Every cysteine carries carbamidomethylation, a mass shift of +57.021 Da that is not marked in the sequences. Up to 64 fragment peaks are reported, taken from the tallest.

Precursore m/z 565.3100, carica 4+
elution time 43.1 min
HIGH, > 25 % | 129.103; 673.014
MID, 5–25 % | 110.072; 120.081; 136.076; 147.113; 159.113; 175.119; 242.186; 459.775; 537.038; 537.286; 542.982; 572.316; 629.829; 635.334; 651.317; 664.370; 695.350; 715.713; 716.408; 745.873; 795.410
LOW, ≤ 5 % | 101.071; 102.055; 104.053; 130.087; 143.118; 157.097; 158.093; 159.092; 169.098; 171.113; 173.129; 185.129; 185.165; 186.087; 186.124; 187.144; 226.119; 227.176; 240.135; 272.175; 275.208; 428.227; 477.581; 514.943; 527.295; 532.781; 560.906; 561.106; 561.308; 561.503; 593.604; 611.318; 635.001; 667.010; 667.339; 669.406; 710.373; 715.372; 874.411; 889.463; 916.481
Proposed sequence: IKNAGGKVTMDGRVN[Deamidated]GGLNLSR
Estimated probability: 0.90
Modified residues: deamidation on N15 | Formula: C93H164N32O31S | Explained intensity: 43% | From protein: Protein phosphatase 1G (PPM1G, O15355) | Protein's organism: Homo sapiens | Neutral mass: 2257.211 Da | Stretches of unproven order: G5-K7, G12-N15, G16-S21
Fragment ions:
| m/z | ion |
|---|---|
| 673.014 | y20+++ |
| 745.873 | y14++ |
| 716.408 | y7 |
| 572.316 | y11++ |
| 695.350 | y13++ |
| 795.410 | y15++ |
| 635.334 | y19+++ iso1 |
| 715.713 | y21+++ |
| 537.286 | y21++++ iso1 |
| 537.038 | y21++++ |
| 629.829 | y12++ |
| 242.186 | b2 |
| 175.119 | y1 |
| 635.001 | y19+++ |
| 186.087 | int. AGG |
| 611.318 | y18+++ |
| 428.227 | int. DGRV |
| 514.943 | b15+++ |
| 916.481 | y18++ |
| 158.093 | y1-NH3 |
| 104.053 | Imm-M |
| 669.406 | b7 |

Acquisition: The specimen is from Homo sapiens. Sample details: strain: K562; material: cytoplasmic fraction; extract: total protein; method: nanoLC-MS/MS Q Exactive Plus, data-dependent; fraction: unfractionated. Digestion enzyme: trypsin. For these spectra the fragmentation method was HCD.